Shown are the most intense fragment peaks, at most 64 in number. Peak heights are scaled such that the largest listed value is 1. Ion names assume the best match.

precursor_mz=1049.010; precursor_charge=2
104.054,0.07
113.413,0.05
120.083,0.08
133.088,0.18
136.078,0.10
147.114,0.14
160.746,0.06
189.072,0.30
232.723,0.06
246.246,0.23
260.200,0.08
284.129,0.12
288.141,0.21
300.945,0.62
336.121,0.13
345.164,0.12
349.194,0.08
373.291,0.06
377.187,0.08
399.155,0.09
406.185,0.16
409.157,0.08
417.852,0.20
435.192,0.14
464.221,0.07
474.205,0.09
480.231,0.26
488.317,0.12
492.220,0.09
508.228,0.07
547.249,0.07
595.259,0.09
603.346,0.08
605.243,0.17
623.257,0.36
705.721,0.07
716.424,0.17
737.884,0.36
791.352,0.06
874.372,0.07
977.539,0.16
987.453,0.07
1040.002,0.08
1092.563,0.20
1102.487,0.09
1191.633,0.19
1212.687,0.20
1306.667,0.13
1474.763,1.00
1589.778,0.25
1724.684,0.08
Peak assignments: y1 147.114, y2 260.200, y3 373.291, y4 488.317, y5 603.346, y6 716.424, y8 977.539, y9 1092.563, y10 1191.633, y11 1306.667, y13 1474.763, y13 2+ 737.884, y14 1589.778, b2 189.072, b3 288.141, b4 345.164, b5 508.228, b6 623.257, b8 791.352, b6-H2O 605.243, a5 480.231, a6 595.259, precursor-H2O 2+ 1040.002, int. DPA 284.129, int. GYD 336.121, int. GVGY 377.187, int. DPAD 399.155, int. VGYD 435.192, imm(M) 104.054, imm(F) 120.083, imm(Y) 136.078
Ranking:
  MGVGYDPADVDNFLDDIIK: secure, 99%
PTMs: none
Formula: C93H141N21O32S
Bonds covered: 15 of 18
Measured neutral mass: 2096.005 Da
Stretches of unproven order: M1-G2, P7-A8, N12-F13

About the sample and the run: Enzyme used for proteolysis: trypsin. Data were collected with HCD fragmentation on Q Exactive HF-X.